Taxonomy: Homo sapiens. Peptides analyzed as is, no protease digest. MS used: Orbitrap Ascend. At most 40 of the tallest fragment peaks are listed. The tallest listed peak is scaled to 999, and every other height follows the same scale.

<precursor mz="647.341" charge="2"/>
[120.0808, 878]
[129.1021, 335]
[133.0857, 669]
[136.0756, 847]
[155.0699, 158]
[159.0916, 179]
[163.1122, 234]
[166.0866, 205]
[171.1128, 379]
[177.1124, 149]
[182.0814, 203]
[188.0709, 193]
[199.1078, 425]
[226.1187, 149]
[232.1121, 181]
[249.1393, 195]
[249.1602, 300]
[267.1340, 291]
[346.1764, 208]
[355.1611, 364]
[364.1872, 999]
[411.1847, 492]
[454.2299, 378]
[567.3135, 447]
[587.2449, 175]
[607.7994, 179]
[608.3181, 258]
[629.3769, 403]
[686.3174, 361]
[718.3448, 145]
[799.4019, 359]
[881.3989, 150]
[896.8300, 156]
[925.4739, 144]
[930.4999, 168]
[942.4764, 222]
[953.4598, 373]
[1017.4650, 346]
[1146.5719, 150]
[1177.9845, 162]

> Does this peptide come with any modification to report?
None.

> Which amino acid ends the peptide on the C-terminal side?
Phenylalanine (F).

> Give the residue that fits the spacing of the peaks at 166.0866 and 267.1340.
The observed gap, 101.0474, agrees with the residue mass of threonine (T), 101.0477.

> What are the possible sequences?
ISYPQEVIPTF - 99%

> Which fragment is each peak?
b3 at 364.1872; immonium F at 120.0808; immonium Y at 136.0756; int(PQEVI) at 567.3135; int(PQEV) at 454.2299; int(PQE) at 355.1611; b7-H2O at 799.4019; y2 at 267.1340; b3-H2O at 346.1764; y1 at 166.0866; b8 at 930.4999; b6 at 718.3448

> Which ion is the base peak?
m/z 364.1872 is identified as b3, representing the first 3 residues (ISY), charge 1+.